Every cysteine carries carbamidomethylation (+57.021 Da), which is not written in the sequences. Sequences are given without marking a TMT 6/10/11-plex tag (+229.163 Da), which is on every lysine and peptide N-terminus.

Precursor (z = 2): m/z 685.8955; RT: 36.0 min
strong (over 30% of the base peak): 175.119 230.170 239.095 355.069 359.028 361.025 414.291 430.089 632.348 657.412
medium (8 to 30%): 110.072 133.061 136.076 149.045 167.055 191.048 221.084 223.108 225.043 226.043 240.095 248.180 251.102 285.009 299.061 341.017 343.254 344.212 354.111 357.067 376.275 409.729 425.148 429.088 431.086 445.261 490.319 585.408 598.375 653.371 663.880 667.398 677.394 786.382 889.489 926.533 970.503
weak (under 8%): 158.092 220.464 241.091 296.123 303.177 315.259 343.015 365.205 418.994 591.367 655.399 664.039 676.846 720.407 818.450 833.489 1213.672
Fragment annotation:
- 175.12: y1 +R
- 585.41: y5
- 926.53: y8 +PED
- 344.21: b1 +N
- 445.26: b2 +T
- 786.38: b5 +PED
- 970.50: b7 +IA
- 158.09: y1-NH3
- 230.17: intact tag
Interpretation: NTPEDIALLR - likely
Precursor neutral mass: 1369.776 Da

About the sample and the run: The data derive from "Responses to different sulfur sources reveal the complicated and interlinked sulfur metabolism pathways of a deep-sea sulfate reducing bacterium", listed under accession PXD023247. Organism of origin: Oceanidesulfovibrio marinus. Sample conditions: run type: fraction series; strain: CS1; material: cells. The proteins were cleaved with trypsin. The instrument was Q Exactive Plus, and the fragmentation method was HCD.